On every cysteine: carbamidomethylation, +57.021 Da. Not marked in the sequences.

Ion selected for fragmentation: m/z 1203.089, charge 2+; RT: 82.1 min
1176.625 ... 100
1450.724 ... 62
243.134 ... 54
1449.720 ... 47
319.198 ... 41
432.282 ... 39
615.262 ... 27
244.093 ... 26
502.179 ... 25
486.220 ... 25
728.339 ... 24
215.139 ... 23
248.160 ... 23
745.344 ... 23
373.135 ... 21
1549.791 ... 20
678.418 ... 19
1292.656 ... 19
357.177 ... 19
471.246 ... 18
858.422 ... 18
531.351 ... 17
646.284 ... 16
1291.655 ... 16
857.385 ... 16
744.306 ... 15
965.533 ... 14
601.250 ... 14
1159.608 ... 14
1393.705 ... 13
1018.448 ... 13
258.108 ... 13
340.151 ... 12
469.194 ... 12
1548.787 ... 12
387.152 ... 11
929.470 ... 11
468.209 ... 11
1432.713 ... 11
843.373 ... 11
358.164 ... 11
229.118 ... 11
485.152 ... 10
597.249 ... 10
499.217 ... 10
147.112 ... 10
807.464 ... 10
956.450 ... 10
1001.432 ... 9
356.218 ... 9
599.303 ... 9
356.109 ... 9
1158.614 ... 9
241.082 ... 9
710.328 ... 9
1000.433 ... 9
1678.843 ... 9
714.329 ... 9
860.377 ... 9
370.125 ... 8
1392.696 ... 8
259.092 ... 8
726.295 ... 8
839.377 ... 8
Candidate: LEIDQEEVGTDPNGTEFVIATK - 99%
PTMs: none
Calculated monoisotopic mass: 2404.1646 Da
Share of listed intensity explained: 79%
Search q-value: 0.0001
Source protein: PPIase cyclophilin-type domain-containing protein (KIW84_041491, A0A9D4XD10)
Measured neutral mass: 2404.163 Da
Fragment assignments: 147.11 y1, 248.16 y2, 319.20 y3, 432.28 y4, 531.35 y5, 678.42 y6, 807.46 y7, 965.53 y9, 1176.63 y11, 1291.66 y12, 1392.70 y13, 1449.72 y14, 1548.79 y15, 243.13 b2, 356.22 b3, 471.25 b4, 599.30 b5, 728.34 b6, 857.39 b7, 956.45 b8, 1158.61 y11-H2O, 1159.61 y11-NH3, 1432.71 y14-NH3, 710.33 b6-H2O, 839.38 b7-H2O, 215.14 a2, 229.12 int. ID, 241.08 int. EE-H2O, 244.09 int. DQ, 258.11 int. QE, 259.09 int. EE, 340.15 int. EID-H2O, 357.18 int. IDQ, 358.16 int. EID, 373.14 int. DQE, 387.15 int. QEE, 486.22 int. EIDQ, 499.22 int. PNGTE, 502.18 int. DQEE, 646.28 int. PNGTEF, 1292.66 y12 M+1, 1393.71 y13 M+1, 1450.72 y14 M+1, 1549.79 y15 M+1

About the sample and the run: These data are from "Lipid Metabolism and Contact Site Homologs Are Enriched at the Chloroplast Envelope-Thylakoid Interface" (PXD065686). Species sampled: Lathyrus oleraceus. Conditions of this sample: material: chloroplast membrane fraction; extract: sucrose gradient membrane fraction, in-gel tryptic digest. Protease used: trypsin. Measurements were performed with Orbitrap Eclipse as the instrument.